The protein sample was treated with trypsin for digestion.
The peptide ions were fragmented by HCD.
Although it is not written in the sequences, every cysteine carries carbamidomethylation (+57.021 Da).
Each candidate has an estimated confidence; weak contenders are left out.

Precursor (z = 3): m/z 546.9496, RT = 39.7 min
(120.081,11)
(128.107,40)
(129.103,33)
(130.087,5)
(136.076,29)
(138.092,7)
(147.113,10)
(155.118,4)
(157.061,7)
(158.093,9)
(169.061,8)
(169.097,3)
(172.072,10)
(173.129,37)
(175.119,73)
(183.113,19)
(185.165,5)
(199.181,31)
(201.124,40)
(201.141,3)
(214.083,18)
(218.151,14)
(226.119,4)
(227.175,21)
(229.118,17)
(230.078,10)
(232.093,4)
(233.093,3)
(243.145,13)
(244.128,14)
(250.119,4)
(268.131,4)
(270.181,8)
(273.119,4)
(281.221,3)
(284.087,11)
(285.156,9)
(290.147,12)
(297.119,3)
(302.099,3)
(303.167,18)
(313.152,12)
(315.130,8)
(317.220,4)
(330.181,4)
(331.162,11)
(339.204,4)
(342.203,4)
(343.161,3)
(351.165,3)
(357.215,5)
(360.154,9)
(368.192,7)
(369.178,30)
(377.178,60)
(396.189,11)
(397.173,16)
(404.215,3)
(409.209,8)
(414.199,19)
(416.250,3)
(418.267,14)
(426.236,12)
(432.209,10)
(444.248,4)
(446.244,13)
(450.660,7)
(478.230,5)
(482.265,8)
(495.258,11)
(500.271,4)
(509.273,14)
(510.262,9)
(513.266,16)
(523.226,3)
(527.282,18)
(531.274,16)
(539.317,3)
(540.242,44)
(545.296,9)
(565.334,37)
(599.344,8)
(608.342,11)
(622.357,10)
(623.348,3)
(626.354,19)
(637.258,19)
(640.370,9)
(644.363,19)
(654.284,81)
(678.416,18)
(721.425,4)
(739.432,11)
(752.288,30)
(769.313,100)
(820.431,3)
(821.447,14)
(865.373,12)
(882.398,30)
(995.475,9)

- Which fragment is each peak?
  136.076: immonium Y; 158.093: y(1)-NH3; 173.129: a(2); 175.119: y(1); 183.113: b(2)-H2O; 199.181: LL-CO internal; 201.124: b(2); 214.083: SSG-H2O internal; 226.119: SGV-H2O internal; 227.175: LL internal; 229.118: LD internal; 230.078: DN internal; 232.093: SSG internal; 244.128: SGV internal; 270.181: GVL internal; 273.119: y(2)-NH3; 290.147: y(2); 331.162: SSGV internal; 342.203: LLD internal; 343.161: LDN internal; 357.215: SGVL internal; 360.154: y(3)-NH3; 377.178: y(3); 404.215: a(5); 414.199: b(5)-H2O; 432.209: b(5); 513.266: b(6)-H2O; 531.274: b(6); 540.242: y(4); 626.354: b(7)-H2O; 637.258: y(5)-NH3; 644.363: b(7); 654.284: y(5); 739.432: b(8)-H2O; 752.288: y(6)-NH3; 769.313: y(6); 865.373: y(7)-NH3; 882.398: y(7); 995.475: y(8)

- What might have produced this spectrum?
  VTSSGVLLLDNYSDR (almost certain)

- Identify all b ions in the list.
  b2, b5, b6 and b7.

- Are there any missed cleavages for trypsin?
  Zero missed sites.